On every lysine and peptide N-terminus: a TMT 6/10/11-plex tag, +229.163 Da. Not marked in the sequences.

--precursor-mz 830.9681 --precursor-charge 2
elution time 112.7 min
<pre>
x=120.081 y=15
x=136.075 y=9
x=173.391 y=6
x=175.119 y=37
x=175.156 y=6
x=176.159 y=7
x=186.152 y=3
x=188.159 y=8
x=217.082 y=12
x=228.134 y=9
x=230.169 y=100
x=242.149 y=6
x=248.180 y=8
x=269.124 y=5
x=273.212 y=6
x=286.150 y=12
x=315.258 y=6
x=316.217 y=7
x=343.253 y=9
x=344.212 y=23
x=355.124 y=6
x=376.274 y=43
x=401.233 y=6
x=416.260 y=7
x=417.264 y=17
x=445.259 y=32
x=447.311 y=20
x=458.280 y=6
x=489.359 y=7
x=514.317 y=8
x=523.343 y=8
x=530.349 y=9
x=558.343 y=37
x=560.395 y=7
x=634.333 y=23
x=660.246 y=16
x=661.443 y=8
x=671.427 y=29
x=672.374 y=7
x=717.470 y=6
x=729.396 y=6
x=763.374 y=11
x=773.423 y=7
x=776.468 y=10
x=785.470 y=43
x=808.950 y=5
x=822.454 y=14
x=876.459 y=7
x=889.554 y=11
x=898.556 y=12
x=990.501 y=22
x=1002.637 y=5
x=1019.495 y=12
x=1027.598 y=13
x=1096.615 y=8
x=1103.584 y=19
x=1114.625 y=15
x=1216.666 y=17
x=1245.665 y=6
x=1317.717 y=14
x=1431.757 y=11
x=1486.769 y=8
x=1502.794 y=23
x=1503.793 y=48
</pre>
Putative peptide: NTLINIESMLQR
Posterior probability: 99%
Modified residues: only the fixed ones
Molecular formula: C68[13C]4H126N19[15N]O22S
Precursor error: +2.1 ppm
Share of listed intensity explained: 59%
Bonds covered: 10 of 11
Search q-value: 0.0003
Protein match: Myoglianin (myo, Q9XZ62)
Protein positions: 185-196
Organism: Drosophila melanogaster
Observed mass: 1659.922 Da
What each peak is: 175.119 y1; 416.260 y3; 634.333 y5; 763.374 y6; 876.459 y7; 990.501 y8; 1103.584 y9; 1216.666 y10; 1317.717 y11; 344.212 b1; 445.259 b2; 558.343 b3; 671.427 b4; 785.470 b5; 898.556 b6; 1027.598 b7; 1114.625 b8; 1245.665 b9; 286.150 y2-NH3; 1096.615 b8-H2O; 316.217 a1; 417.264 a2; 530.349 a3; 822.454 p-NH3++; 217.082 internal ES; 228.134 internal IN; 242.149 internal LQ; 230.169 tag ion

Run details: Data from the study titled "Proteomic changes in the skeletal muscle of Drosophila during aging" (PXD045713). In terms of species, the sample is from Drosophila melanogaster. Proteolytic enzyme: trypsin. Precursors were fragmented using HCD; instrument: Orbitrap Fusion.